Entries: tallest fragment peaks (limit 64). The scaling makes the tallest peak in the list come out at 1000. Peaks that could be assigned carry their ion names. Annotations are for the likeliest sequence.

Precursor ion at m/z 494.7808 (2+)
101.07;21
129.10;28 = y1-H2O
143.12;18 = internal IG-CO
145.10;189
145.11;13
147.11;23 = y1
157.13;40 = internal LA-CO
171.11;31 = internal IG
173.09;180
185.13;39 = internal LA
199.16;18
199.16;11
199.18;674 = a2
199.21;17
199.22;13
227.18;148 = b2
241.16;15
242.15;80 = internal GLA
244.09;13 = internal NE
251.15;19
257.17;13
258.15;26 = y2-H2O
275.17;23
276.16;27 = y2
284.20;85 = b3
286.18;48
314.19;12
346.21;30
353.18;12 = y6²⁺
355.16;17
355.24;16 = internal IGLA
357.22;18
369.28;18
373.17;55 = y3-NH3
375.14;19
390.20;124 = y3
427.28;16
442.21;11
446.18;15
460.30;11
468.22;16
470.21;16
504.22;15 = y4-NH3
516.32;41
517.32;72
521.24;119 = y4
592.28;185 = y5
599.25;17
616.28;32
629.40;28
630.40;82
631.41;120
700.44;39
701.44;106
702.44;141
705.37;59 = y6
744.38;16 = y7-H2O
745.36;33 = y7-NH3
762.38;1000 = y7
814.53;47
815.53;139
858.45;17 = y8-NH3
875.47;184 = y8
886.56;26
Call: IIGLAMNEK
Assignment confidence: high
Modifications: none
Molecular formula: C43H77N11O13S
Precursor error: +4.8 ppm
Explained intensity: 65%
Cleavages seen: 8 of 8
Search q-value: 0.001
Peptide ends: one end was not made by the enzyme
Stretches of unproven order: none

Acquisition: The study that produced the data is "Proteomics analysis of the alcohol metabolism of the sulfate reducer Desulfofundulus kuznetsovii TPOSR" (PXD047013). Sample organism: Desulfofundulus sp. TPOSR. Conditions of this sample: strain: TPOSR (DSM 110707); genome: GCF_011393055.1; material: cells; treatment: lactate (20 mM) as electron donor; time: mid-exponential phase. The protease used was trypsin. Acquired on Orbitrap Exploris 480 with HCD.